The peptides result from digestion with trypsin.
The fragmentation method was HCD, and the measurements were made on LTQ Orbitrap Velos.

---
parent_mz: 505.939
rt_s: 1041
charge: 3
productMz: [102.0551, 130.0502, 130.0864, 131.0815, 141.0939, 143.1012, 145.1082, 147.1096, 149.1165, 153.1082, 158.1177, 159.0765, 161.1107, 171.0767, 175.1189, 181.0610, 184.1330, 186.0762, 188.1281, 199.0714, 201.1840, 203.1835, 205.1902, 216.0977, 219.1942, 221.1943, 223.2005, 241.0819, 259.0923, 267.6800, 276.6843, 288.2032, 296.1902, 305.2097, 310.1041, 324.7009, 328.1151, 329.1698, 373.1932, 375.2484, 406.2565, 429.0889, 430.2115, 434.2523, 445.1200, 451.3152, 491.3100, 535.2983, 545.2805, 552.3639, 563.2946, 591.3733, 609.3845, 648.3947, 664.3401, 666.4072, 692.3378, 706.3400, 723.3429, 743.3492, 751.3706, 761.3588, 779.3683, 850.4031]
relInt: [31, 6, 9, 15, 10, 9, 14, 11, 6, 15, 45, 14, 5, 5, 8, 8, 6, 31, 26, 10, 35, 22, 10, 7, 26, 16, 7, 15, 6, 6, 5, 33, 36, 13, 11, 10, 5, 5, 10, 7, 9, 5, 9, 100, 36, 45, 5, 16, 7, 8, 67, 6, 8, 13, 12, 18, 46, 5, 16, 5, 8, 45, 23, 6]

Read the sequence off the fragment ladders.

Precursor neutral mass is 1514.795 Da (m/z 505.939, charge state 3+).

With water plus a proton (19.018) as the starting point, the y ladder from the C-terminus reads:
y1 451.3152: +432.2974 = K(+304.21)
y2 552.3639: +101.0487 = T
y3 609.3845: +57.0206 = G
y4 666.4072: +57.0227 = G
Interval from the last y ion to the full peptide (MH+): 849.40 = a gap of unknown composition

With a proton (1.007) as the starting point, the b ladder from the N-terminus reads:
b1 434.2523: +433.2450 = E with the terminal +304.21
b2 563.2946: +129.0423 = E
b3 692.3378: +129.0432 = E
b4 779.3683: +87.0305 = S
b5 850.4031: +71.0348 = A

Match = [+304.2054]-EEESAGGTK[+304.2054], mass (calc.) = 1514.804 Da.

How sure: 0.99
Fragment annotation: 451.3152 -> y1 | 552.3639 -> y2 | 276.6843 -> y2++ | 609.3845 -> y3 | 666.4072 -> y4 | 434.2523 -> b1 | 563.2946 -> b2 | 692.3378 -> b3 | 779.3683 -> b4 | 850.4031 -> b5 | 267.6800 -> y2-H2O++ | 591.3733 -> y3-H2O | 296.1902 -> y3-H2O++ | 648.3947 -> y4-H2O | 324.7009 -> y4-H2O++ | 545.2805 -> b2-H2O | 761.3588 -> b4-H2O | 406.2565 -> a1 | 535.2983 -> a2 | 664.3401 -> a3 | 751.3706 -> a4 | 131.0815 -> internal-SA-CO | 159.0765 -> internal-SA | 216.0977 -> internal-SAG | 241.0819 -> internal-EE-H2O | 259.0923 -> internal-EE | 102.0551 -> Imm-E | 305.2097 -> intact tag